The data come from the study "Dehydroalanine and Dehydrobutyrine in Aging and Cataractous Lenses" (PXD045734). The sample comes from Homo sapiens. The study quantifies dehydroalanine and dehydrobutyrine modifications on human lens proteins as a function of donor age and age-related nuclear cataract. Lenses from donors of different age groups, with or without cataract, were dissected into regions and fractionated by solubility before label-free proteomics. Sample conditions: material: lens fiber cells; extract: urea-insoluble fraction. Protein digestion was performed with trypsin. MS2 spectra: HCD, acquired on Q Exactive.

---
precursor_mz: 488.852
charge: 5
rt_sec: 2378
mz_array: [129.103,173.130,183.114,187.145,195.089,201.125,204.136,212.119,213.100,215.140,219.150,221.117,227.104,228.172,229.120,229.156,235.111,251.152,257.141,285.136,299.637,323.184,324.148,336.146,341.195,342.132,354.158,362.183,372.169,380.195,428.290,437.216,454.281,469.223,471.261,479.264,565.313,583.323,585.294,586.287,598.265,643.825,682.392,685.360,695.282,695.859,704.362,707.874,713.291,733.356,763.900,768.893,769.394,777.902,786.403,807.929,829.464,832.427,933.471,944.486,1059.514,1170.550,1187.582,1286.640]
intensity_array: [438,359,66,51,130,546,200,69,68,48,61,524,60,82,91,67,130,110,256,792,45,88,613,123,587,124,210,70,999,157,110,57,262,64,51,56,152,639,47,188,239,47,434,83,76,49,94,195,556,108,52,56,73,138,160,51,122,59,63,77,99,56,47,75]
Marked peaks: {"204.14": "y2", "341.20": "y3", "454.28": "y4", "583.32": "y5", "682.39": "y6", "829.46": "y7", "944.49": "y8", "1059.51": "y9", "1187.58": "y10", "1286.64": "y11", "643.83": "y11²⁺", "707.87": "y12²⁺", "807.93": "y14²⁺", "285.14": "b2", "372.17": "b3", "469.22": "b4", "235.11": "b4²⁺", "598.27": "b5", "299.64": "b5²⁺", "713.29": "b6", "129.10": "y1-H2O", "323.18": "y3-H2O", "565.31": "y5-H2O", "1170.55": "y10-NH3", "585.29": "y10-H2O²⁺", "354.16": "b3-H2O", "695.28": "b6-H2O", "257.14": "a2", "173.13": "internal TV-CO", "183.11": "internal TV-H2O", "187.15": "internal LT-CO", "195.09": "internal HG", "201.13": "internal TV", "215.14": "internal LT", "227.10": "internal PE", "228.17": "internal VK", "229.12": "internal DL", "251.15": "internal IH", "342.13": "internal PED", "362.18": "internal EIH-H2O", "380.20": "internal EIH", "428.29": "internal TVKV", "437.22": "internal EIHG", "471.26": "internal KVQD", "479.26": "internal VEIH"}
Best candidate: HFSPEDLTVKVQDDFVEIHGK, secure
Chemical formula: C110H166N28O35
Share of listed intensity explained: 78%
Bond coverage: 17 of 20
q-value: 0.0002
Protein's organism: Homo sapiens
Neutral mass: 2439.224 Da